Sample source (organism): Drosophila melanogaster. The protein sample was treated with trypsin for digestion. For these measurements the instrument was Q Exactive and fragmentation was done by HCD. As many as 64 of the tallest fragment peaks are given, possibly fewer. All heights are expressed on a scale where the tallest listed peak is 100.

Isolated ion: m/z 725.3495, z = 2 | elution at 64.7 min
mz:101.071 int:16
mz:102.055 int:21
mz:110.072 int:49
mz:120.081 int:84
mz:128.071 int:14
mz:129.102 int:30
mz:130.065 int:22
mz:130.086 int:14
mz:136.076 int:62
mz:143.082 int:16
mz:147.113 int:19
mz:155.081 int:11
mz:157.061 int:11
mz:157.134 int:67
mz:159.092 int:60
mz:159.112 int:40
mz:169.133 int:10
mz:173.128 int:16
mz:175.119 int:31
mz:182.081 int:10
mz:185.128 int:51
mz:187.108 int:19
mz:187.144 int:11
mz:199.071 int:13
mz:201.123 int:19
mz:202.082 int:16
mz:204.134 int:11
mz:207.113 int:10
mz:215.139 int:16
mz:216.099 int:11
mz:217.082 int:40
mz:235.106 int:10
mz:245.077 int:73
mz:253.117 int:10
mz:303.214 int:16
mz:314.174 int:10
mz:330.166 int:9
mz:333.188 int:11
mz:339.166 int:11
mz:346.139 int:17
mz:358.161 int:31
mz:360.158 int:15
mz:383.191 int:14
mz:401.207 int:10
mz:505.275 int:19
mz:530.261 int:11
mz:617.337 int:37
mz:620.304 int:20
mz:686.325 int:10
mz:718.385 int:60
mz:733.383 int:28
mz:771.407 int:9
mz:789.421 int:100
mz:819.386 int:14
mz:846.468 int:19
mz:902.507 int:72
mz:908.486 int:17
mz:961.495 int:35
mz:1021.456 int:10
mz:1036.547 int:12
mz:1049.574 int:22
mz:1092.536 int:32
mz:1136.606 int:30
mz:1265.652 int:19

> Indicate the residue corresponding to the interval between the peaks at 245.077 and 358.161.
Observed difference: 113.084. Matching residue: leucine or isoleucine (L/I). Residue mass: 113.084.

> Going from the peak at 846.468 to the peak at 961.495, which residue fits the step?
The two peaks differ by 115.027; this matches aspartate (D), residue mass 115.027.

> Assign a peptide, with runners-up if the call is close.
DEIMDIIDSDRK 99%

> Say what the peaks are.
imm E (102.055) | y(1)-H2O (129.102) | y(1)-NH3 (130.086) | y(1) (147.113) | a(2) (217.082) | b(2) (245.077) | y(2) (303.214) | a(3) (330.166) | b(3) (358.161) | internal IMD (360.158) | y(4) (505.275) | y(5) (620.304) | y(6) (733.383) | y(7) (846.468) | y(8) (961.495) | y(9) (1092.536)

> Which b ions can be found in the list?
b2 and b3.